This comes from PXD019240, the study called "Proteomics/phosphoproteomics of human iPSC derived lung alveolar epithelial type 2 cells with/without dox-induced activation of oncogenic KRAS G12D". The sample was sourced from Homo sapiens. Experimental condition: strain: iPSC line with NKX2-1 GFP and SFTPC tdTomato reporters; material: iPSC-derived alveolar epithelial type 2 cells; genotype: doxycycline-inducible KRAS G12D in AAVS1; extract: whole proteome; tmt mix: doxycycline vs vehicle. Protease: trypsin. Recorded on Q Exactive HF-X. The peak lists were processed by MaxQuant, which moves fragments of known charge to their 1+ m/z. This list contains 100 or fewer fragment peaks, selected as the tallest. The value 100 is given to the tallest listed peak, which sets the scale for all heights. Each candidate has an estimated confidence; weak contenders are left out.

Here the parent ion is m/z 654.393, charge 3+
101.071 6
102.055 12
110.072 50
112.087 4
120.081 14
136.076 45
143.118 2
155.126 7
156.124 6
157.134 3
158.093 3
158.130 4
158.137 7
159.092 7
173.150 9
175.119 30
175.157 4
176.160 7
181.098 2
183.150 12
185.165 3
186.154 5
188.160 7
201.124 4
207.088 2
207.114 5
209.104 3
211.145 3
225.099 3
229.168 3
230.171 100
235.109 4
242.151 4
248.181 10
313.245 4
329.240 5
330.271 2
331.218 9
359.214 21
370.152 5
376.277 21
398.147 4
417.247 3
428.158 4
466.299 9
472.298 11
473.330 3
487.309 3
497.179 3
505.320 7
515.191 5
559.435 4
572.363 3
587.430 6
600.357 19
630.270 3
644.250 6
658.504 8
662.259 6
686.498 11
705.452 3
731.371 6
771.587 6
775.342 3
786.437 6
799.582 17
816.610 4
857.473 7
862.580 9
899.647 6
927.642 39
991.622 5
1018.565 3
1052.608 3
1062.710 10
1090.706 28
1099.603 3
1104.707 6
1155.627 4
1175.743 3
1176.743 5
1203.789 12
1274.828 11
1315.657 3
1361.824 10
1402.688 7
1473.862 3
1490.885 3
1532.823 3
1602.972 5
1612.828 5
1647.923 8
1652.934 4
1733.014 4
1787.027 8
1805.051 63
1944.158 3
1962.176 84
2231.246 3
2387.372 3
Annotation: 376.277 y1 +K[+229.1629], 505.320 y2 +E, 862.580 y3 +K[+229.1629], 991.622 y4 +E, 1104.707 y5 +L, 1175.743 y6 +A, 1361.824 y7 +W, 1602.972 y9 +LQ, 359.214 b1 +[+229.1629]-E, 472.298 b2 +L, 600.357 b3 +Q, 786.437 b4 +W, 857.473 b5 +A, 1099.603 b7 +LE, 487.309 y2-H2O, 331.218 a1, 572.363 a3, 101.071 imm Q, 102.055 imm E, 159.092 imm W, 230.171 tag ion
First choice: [+229.1629]-ELQWALEK[+229.1629]EK[+229.1629]
Certainty: 0.99
Modifications: a TMT 6/10/11-plex tag on the N-terminus, a TMT 6/10/11-plex tag on K8 and a TMT 6/10/11-plex tag on K10; Formula: C82[13C]12H152N17[15N]3O24; Calculated monoisotopic mass: 1960.1602 Da; Explained intensity: 27%; Bond coverage: 9 of 9; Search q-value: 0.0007; Species: Homo sapiens; Neutral mass: 1960.157 Da